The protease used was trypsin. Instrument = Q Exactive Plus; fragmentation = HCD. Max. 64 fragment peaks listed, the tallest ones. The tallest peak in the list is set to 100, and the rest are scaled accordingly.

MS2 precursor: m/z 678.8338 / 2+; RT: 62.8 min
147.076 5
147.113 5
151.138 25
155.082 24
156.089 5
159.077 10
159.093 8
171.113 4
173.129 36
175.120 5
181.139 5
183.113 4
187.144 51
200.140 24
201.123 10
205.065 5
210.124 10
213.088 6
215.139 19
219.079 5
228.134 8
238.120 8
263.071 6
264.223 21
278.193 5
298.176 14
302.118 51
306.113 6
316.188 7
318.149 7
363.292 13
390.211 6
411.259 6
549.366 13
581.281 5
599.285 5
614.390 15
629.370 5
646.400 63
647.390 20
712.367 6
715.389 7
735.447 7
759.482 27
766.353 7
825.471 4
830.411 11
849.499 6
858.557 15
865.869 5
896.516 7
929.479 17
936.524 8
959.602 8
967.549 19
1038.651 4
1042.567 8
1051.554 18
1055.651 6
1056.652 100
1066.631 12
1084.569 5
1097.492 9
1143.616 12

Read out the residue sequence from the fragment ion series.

Charge 2+ and m/z 678.8338 put the neutral mass of the precursor at 1355.653 Da.

The y ions, taken from the C-terminus, build up from water plus a proton (19.018):
y1 151.138: +132.120 = K(+4.03)
y2 264.223: +113.085 = L/I
y3 363.292: +99.069 = V
y4 549.366: +186.074 = W
y5 735.447: +186.081 = W
y6 849.499: +114.052 = N
y7 936.524: +87.025 = S
y8 1051.554: +115.030 = D
Step from the final y ion to the whole peptide (MH+): 305.11 = a stretch of undetermined residues

b ladder (N-terminus first), start = proton (1.007):
b2 159.077: +158.070 = perhaps A + S, or G + T (order unknown)
b3 306.113: +147.036 = M(+15.99)

Putting the steps together: [158.070 Da]M(+15.99)DSNWWVLK(+4.03). This is not a full sequence. L = Leu or Ile.

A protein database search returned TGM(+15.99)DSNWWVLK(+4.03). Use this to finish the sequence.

158.070 = TG (calculated 158.069)
Total: 1355.648 Da calculated, 1355.653 Da from the precursor.

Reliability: confident, 99%
Identified fragments: 151.138 is y1, 159.077 is b2, 159.093 is immonium W, 264.223 is y2, 306.113 is b3, 363.292 is y3, 549.366 is y4, 735.447 is y5, 849.499 is y6, 936.524 is y7, 1051.554 is y8